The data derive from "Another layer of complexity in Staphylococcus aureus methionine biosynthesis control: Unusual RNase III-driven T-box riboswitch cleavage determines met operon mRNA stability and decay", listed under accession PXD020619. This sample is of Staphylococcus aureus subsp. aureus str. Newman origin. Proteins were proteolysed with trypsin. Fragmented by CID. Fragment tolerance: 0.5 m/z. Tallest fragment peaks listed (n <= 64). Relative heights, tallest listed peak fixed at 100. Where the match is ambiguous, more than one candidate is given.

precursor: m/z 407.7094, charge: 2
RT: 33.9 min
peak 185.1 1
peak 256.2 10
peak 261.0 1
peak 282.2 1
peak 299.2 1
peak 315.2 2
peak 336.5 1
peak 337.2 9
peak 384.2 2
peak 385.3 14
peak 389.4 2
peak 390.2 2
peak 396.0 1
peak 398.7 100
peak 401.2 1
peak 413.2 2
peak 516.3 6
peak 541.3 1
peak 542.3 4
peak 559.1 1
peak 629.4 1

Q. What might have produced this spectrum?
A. QGLMEAR(+10)
Probability: 99%
Other candidates: none

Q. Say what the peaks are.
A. 185.1 -> y1 +R(+10); 256.2 -> y2 +A; 385.3 -> y3 +E; 516.3 -> y4 +M; 413.2 -> b4-NH3; 542.3 -> b5-NH3; 398.7 -> precursor-H2O++

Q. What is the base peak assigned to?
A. The ion observed at m/z 398.7 is precursor-H2O++. It represents the whole peptide after loss of water.

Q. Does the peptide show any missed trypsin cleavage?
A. Count: 0.

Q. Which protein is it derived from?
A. Uncharacterized protein (NWMN_1746, A0A0H3KHB9), residues 130 to 136.